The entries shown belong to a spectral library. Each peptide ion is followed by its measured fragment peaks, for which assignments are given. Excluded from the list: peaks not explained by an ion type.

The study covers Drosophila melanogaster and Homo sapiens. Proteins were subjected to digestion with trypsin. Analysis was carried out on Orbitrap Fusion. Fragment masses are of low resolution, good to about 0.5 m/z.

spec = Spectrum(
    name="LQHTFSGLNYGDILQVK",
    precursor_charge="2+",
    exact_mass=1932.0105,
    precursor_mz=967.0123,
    peaks=[(958.0,46.5,"parent-18^2+"),(846.5,100.0,"y15^2+"),(667.4,46.2,"b12^2+"),(609.2,25.3,"b5-18"),(600.3,30.2,"y5"),(487.3,35.9,"y4"),(480.2,33.6,"b4"),(379.2,51.4,"b3"),(374.2,31.7,"y3"),(361.1,23.1,"b3-18"),(356.1,31.9,"y3-18"),(246.1,33.9,"y2"),(242.1,27.0,"b2"),(229.1,24.0,"y2-17"),(147.1,27.6,"y1"),(136.1,34.9,"immonium Y"),(129.1,36.4,"y1-18")]
)
Estimated confidence: almost certain, 99%